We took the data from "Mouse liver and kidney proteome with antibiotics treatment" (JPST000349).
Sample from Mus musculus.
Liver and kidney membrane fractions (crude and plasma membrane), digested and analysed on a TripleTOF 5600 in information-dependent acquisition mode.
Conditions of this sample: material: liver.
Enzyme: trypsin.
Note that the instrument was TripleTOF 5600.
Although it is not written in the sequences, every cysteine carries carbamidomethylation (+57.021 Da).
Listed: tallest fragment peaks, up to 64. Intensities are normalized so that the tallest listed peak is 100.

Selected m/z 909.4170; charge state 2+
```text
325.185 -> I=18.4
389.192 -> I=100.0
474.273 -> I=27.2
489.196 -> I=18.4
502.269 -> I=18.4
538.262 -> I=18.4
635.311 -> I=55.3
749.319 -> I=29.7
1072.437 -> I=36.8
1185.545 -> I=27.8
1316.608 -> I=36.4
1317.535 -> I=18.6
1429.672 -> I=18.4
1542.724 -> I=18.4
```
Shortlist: {"M[Oxidation]QLIMLCYNPDFEK": "possible, 55%", "M[Oxidation]QLIMLCYNPDFTR": "unlikely, 35%"}
Another sequence also explains some of the peaks.
Assigned peaks under the best match: b3+ 389.19 | b4+ 502.27 | y4+ 538.26 | y5+ 635.31 | y8+ 1072.44 | y9+ 1185.55 | y11+ 1429.67 | y12+ 1542.72